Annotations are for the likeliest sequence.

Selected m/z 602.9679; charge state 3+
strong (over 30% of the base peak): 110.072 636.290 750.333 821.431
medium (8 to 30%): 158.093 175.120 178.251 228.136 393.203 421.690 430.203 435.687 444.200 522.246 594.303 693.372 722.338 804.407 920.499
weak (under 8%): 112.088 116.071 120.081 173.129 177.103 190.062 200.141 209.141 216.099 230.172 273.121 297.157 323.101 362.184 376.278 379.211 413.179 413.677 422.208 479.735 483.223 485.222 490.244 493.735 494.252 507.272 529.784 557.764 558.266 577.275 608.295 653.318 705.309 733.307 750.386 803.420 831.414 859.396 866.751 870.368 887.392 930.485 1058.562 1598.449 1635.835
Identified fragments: y1 +R at 175.120, y3 +GF at 379.211, y4 +Q at 507.272, y5 +S at 594.303, y6 +V at 693.372, y7 +Q at 821.431, y8 +V at 920.499, b1 +(+229.16)-M(+31.99) at 393.203, b2 +E at 522.246, b3 +N at 636.290, b4 +N at 750.333, b5 +H at 887.392, b5^2 at 444.200, b6^2 +V at 493.735, b7^2 +Q at 557.764, y1-NH3 at 158.093, y3-NH3 at 362.184, y4-NH3 at 490.244, y5-NH3 at 577.275, y7-H2O at 803.420, y7-NH3 at 804.407, b4-NH3 at 733.307, b5-NH3 at 870.368, b5-NH3^2 at 435.687, b6-NH3^2 at 485.222, a2 at 494.252, a3 at 608.295, a4 at 722.338, a5 at 859.396, int(VQ-CO) at 200.141, int(SQ) at 216.099, int(VQ) at 228.136, int(SQG) at 273.121, immonium H at 110.072, immonium R-NH3 at 112.088, immonium F at 120.081, cleaved tag at 230.172
Potential peptides:
- (+229.16)-M(+31.99)ENNHVQVSQGFR (confidence 90%)
Chemical formula: C72[13C]4H120N23[15N]O25S
Calculated monoisotopic mass: 1805.8682 Da
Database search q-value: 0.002
Protein match: Swt1-like HEPN domain-containing protein (Dhaf_0639, B8FV58)
Residues: 1-13
Species: Desulfitobacterium hafniense
Measured neutral mass: 1805.882 Da

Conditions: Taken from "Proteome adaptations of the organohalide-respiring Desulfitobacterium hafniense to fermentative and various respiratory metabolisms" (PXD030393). Organism(s): Desulfitobacterium hafniense DCB-2. Experimental condition: strain: DCB-2; material: cells; extract: OFF-Gel peptide fraction; fraction: 10. Enzyme used for proteolysis: trypsin. Instrument: Orbitrap Fusion Lumos, HCD.